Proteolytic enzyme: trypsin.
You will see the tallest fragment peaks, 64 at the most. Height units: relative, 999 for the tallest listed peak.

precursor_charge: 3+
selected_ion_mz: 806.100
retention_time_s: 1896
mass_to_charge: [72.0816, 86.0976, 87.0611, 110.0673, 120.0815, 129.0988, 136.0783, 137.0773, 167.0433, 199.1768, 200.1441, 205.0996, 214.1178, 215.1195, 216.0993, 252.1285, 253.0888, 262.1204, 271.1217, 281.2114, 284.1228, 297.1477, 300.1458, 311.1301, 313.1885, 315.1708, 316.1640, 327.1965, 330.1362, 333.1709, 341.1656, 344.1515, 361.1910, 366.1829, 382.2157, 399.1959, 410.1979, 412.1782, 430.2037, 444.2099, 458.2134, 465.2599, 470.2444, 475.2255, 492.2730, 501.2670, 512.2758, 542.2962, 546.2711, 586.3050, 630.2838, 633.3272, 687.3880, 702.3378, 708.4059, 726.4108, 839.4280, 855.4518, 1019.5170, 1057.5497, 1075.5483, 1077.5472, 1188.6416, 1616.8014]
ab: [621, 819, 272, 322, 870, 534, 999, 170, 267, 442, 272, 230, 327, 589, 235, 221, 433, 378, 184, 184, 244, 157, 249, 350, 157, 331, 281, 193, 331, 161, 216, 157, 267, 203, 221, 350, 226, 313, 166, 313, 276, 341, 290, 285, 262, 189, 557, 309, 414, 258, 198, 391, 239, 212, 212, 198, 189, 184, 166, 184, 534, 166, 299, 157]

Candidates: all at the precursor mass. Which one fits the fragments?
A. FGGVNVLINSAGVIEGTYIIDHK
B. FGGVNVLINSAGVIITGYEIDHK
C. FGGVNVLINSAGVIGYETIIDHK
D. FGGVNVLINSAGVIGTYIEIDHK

FGGVNVLINSAGVIGYETIIDHK, option C.

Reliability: 99%
Labelled peaks: 136.0783 = imm Y, 120.0815 = imm F, 86.0976 = imm L/I, 72.0816 = imm V, 512.2758 = y4, 1075.5483 = y9, 262.1204 = b3, 399.1959 = y3, 315.1708 = internal-INS, 214.1178 = internal-VN, 1188.6416 = y10, 475.2255 = b5, 458.2134 = b5-NH3, 361.1910 = b4, 586.3050 = y10-NH3(2+), 687.3880 = b7, 216.0993 = internal-SAG, 205.0996 = b2, 708.4059 = y13(2+), 366.1829 = internal-IDH, 726.4108 = y6, 501.2670 = y8-NH3(2+), 855.4518 = y7, 1057.5497 = y9-H2O, 1019.5170 = y19-H2O(2+), 313.1885 = y5(2+), 1616.8014 = y15